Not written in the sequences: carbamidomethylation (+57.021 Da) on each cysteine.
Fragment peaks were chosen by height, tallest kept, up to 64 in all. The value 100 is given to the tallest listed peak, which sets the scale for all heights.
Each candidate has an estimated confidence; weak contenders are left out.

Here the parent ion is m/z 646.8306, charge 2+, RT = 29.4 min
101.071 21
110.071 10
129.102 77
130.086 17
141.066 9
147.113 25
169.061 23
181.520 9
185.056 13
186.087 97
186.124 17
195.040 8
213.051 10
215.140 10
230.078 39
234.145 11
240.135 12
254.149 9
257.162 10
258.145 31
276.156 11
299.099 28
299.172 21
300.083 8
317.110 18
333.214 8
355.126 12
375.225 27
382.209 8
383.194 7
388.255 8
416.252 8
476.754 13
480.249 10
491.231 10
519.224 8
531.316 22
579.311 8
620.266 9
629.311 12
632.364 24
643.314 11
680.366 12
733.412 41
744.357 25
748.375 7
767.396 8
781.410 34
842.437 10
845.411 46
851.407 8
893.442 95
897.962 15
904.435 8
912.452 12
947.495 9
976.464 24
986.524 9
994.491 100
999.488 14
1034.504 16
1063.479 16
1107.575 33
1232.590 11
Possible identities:
1. ANLTCTTGVVEK [confident, 99%]
Error: +1.9 ppm
Explained intensity: 52%
Backbone bonds with an ion: 9 of 11
Observed mass: 1291.647 Da
Residues whose order the peaks leave open: A1-N2, G8-V9
Fragment ions: y1-H2O (129.102), y1-NH3 (130.086), y1 (147.113), b2-NH3 (169.061), b2 (186.087), int LT (215.140), y2-H2O (258.145), y2 (276.156), b3 (299.172), y3 (375.225), b4-H2O (382.209), b4-NH3 (383.194), y5 (531.316), y6 (632.364), y7 (733.412), y8 (893.442), y9 (994.491), b10-H2O (999.488), y10 (1107.575)

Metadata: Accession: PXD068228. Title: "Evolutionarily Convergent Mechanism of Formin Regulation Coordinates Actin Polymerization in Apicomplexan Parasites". Sample species: Toxoplasma gondii ME49. Recorded for this sample: strain: ME49; extract: in-gel tryptic digest. The digest was prepared with trypsin. What were the spectra measured on? Orbitrap Eclipse.